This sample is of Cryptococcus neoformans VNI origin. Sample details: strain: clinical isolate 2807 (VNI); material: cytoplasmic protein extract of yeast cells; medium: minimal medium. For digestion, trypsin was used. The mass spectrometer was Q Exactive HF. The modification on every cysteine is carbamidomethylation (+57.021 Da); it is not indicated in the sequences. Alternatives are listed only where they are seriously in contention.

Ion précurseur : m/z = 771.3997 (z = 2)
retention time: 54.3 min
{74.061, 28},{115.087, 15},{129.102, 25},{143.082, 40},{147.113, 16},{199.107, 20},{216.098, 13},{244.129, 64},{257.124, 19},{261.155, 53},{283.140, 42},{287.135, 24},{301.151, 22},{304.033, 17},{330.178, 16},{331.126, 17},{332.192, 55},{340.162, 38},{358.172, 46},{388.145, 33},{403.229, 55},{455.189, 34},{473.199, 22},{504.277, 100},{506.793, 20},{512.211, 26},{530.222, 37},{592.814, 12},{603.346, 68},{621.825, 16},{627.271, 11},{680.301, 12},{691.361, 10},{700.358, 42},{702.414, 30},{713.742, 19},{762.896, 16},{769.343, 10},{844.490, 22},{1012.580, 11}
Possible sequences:
  AATGGDGPAAAVVTAANK	99%
Modified residues: none | Formula: C64H108N20O24 | Intensity explained: 90% | Bond coverage: 16 of 17 | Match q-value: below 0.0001 | Neutral mass: 1540.785 Da
Fragment assignments: y5 504.277; y6 603.346; b3 244.129; y4 403.229; y3 332.192; y2 261.155; b5 358.172; b4-H2O 283.140; y16++ 700.358; b2 143.082; b5-H2O 340.162; b7 530.222; b6-H2O 455.189; y7 702.414; imm(T) 74.061; b7-H2O 512.211; y1-H2O 129.102; int(ATGG) 287.135; b6 473.199; y9 844.490; b4 301.151; y11++ 506.793; int(AAN) 257.124; int(TGGD) 331.126; y1 147.113; a5 330.178; a2 115.087; int(TGG) 216.098; y13++ 592.814; b9-H2O 680.301; b8 627.271; y11 1012.580; b10 769.343; y16-H2O++ 691.361